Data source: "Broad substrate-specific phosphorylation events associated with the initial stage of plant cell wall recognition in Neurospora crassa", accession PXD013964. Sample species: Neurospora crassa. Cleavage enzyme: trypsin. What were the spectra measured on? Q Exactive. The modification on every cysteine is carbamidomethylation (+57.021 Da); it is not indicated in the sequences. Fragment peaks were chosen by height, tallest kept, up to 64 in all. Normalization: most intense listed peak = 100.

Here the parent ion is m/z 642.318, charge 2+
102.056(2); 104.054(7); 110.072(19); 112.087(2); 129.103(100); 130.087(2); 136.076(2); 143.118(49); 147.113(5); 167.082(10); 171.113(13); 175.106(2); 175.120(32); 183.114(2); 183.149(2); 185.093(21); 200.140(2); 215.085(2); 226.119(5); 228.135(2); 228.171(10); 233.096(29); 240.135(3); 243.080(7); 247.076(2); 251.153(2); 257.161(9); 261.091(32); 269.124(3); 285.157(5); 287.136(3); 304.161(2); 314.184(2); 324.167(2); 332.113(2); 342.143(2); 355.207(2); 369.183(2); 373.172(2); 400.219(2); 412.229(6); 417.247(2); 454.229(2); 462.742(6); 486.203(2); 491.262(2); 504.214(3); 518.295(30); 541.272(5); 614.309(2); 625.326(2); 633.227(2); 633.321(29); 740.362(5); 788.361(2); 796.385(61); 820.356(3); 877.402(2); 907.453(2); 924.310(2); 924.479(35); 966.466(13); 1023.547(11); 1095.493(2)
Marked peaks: 175.120 -> y(1) +R; 304.161 -> y(2) +E; 417.247 -> y(3) +I; 518.295 -> y(4) +T; 633.321 -> y(5) +D; 796.385 -> y(6) +Y; 924.479 -> y(7) +K; 462.742 -> y(7)^2; 1023.547 -> y(8) +V; 261.091 -> b(2) +EM; 287.136 -> y(2)-17; 400.219 -> y(3)-17; 907.453 -> y(7)-17; 454.229 -> y(7)-17^2; 243.080 -> b(2)-18; 102.056 -> a(1); 233.096 -> a(2); 228.171 -> int. VK; 104.054 -> immonium M; 112.087 -> immonium R-17; 136.076 -> immonium Y
Best hit: EMVKYDTIER 99%
PTMs: none
Molecular formula: C55H90N14O19S
Theoretical neutral mass: 1282.6227 Da
Explained intensity: 49%
Cleavages seen: 8 of 9
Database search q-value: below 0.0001
Taxon: Neurospora crassa
Residues whose order the peaks leave open: E1-M2